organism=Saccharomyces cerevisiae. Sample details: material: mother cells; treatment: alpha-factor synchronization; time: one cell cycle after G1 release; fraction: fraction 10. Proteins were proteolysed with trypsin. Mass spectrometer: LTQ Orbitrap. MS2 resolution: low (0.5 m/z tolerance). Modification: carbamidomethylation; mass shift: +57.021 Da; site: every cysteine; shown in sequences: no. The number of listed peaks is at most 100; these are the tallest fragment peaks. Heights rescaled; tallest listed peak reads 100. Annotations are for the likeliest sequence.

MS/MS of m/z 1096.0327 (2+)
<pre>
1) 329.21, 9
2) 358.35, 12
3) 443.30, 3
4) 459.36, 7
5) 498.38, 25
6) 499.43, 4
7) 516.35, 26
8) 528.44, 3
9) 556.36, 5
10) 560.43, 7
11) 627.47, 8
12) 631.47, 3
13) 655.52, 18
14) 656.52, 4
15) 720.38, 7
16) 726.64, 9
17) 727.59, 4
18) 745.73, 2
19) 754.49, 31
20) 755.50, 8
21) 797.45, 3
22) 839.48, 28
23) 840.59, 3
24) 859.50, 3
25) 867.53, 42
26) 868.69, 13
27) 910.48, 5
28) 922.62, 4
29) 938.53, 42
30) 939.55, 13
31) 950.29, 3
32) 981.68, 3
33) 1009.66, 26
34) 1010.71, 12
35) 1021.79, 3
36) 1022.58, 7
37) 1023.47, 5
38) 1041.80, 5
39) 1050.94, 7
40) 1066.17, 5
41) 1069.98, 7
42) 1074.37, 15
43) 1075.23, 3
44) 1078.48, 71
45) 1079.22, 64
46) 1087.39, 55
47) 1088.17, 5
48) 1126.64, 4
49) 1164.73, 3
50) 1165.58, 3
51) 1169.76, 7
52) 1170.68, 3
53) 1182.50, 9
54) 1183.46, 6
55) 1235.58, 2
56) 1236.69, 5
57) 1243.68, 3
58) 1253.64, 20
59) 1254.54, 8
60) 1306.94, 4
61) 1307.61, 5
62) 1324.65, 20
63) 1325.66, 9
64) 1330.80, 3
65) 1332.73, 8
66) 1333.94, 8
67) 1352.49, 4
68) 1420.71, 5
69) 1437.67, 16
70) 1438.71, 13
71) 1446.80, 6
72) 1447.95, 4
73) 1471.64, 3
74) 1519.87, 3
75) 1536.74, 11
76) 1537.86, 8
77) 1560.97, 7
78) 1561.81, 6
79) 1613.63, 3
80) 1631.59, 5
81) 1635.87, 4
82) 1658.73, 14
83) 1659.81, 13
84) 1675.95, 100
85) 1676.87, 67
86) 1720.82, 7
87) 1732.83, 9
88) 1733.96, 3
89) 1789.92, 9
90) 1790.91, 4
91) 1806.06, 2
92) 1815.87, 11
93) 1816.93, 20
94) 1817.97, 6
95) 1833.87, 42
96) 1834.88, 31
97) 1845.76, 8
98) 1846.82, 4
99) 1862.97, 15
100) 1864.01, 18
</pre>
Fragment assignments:
- y3, 358.35
- y4, 459.36
- y5, 516.35
- y6, 631.47
- y8, 859.50
- y9, 1022.58
- y10, 1182.50
- y11, 1253.64
- y12, 1324.65
- y13, 1437.67
- y14, 1536.74
- y15, 1635.87
- y17, 1862.97
- b3, 329.21
- b4, 443.30
- b5, 556.36
- b6, 655.52
- b7, 754.49
- b8, 867.53
- b9, 938.53
- b10, 1009.66
- b11, 1169.76
- b12, 1332.73
- b13, 1446.80
- b14, 1560.97
- b15, 1675.95
- b16, 1732.83
- b17, 1833.87
- y5-H2O, 498.38
- y10-NH3, 1165.58
- y11-H2O, 1235.58
- y12-NH3, 1307.61
- y13-NH3, 1420.71
- b15-NH3, 1658.73
- b17-H2O, 1815.87
- b17-NH3, 1816.93
- a5, 528.44
- a7, 726.64
- a8, 839.48
- a10, 981.68
- a6 or y11++, 627.47
- p-H2O++, 1087.39
- y5-H2O isotope, 499.43
- b6 isotope, 656.52
- b7 isotope, 755.50
- b8 isotope, 868.69
- b9 isotope, 939.55
- b10 isotope, 1010.71
- y9 isotope, 1023.47
- b11 isotope, 1170.68
- y10 isotope, 1183.46
- y11 isotope, 1254.54
- y12 isotope, 1325.66
- y13 isotope, 1438.71
- b13 isotope, 1447.95
- y14 isotope, 1537.86
- b14 isotope, 1561.81
- b15-NH3 isotope, 1659.81
- b15 isotope, 1676.87
- b16 isotope, 1733.96
- b17-NH3 isotope, 1817.97
- b17 isotope, 1834.88
- y17 isotope, 1864.01
ID: RGDNIVVLAACYNNDGTPNK - 99%
Molecular formula: C91H147N29O32S
Backbone bonds with an ion: 15 of 19
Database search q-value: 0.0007
From protein: Glutamine synthetase (GLN1, P32288)
Residues: 88-107
Organism: Saccharomyces cerevisiae
Measured neutral mass: 2190.051 Da
Stretches of unproven order: R1-D3, P18-K20